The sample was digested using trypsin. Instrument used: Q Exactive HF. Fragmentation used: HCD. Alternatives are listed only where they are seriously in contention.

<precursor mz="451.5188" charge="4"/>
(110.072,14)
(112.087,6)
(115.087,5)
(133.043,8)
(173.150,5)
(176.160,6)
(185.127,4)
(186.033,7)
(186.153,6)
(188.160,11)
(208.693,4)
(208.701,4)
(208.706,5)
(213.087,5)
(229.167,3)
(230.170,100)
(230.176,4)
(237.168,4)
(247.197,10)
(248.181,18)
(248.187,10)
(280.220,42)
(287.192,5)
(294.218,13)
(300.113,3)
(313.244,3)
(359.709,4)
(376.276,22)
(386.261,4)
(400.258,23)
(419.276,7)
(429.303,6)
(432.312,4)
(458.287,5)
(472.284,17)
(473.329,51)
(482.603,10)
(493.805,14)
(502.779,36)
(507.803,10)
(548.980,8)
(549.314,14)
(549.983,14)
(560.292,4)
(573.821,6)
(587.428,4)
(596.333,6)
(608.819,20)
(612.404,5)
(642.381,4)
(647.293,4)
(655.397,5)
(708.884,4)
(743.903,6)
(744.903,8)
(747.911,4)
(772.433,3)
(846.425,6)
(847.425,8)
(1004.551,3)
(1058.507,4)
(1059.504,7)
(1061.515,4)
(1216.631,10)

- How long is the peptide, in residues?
  10 residues.

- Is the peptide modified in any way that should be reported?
  Yes, specifically a TMT 6/10/11-plex tag on the N-terminus, a TMT 6/10/11-plex tag on K1, carbamidomethylation on C7 and a TMT 6/10/11-plex tag on K10.

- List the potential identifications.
  (tmt)-K(tmt)PDSGAC(cam)RPK(tmt) - 0.99

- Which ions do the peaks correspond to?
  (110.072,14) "n/a"
(112.087,6) "immonium R-NH3"
(115.087,5) "n/a"
(133.043,8) "immonium C(cam)"
(173.150,5) "n/a"
(176.160,6) "n/a"
(185.127,4) "n/a"
(186.033,7) "n/a"
(186.153,6) "n/a"
(188.160,11) "n/a"
(208.693,4) "n/a"
(208.701,4) "n/a"
(208.706,5) "n/a"
(213.087,5) "n/a"
(229.167,3) "n/a"
(230.170,100) "intact tag"
(230.176,4) "n/a"
(237.168,4) "y2++"
(247.197,10) "n/a"
(248.181,18) "n/a"
(248.187,10) "n/a"
(280.220,42) "n/a"
(287.192,5) "n/a"
(294.218,13) "b1++"
(300.113,3) "n/a"
(313.244,3) "n/a"
(359.709,4) "n/a"
(376.276,22) "y1+"
(386.261,4) "n/a"
(400.258,23) "b3++"
(419.276,7) "n/a"
(429.303,6) "n/a"
(432.312,4) "n/a"
(458.287,5) "n/a"
(472.284,17) "b5++"
(473.329,51) "y2+"
(482.603,10) "n/a"
(493.805,14) "n/a"
(502.779,36) "y7++"
(507.803,10) "b6++"
(548.980,8) "n/a"
(549.314,14) "n/a"
(549.983,14) "n/a"
(560.292,4) "y8++"
(573.821,6) "n/a"
(587.428,4) "b1+"
(596.333,6) "n/a"
(608.819,20) "y9++"
(612.404,5) "y3-NH3+"
(642.381,4) "n/a"
(647.293,4) "n/a"
(655.397,5) "n/a"
(708.884,4) "n/a"
(743.903,6) "n/a"
(744.903,8) "n/a"
(747.911,4) "n/a"
(772.433,3) "y4-NH3+"
(846.425,6) "n/a"
(847.425,8) "n/a"
(1004.551,3) "y7+"
(1058.507,4) "n/a"
(1059.504,7) "n/a"
(1061.515,4) "n/a"
(1216.631,10) "y9+"

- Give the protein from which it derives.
  Membrane-associated guanylate kinase, WW and PDZ domain-containing protein 1 (MAGI1, Q96QZ7), residues 1317 to 1326.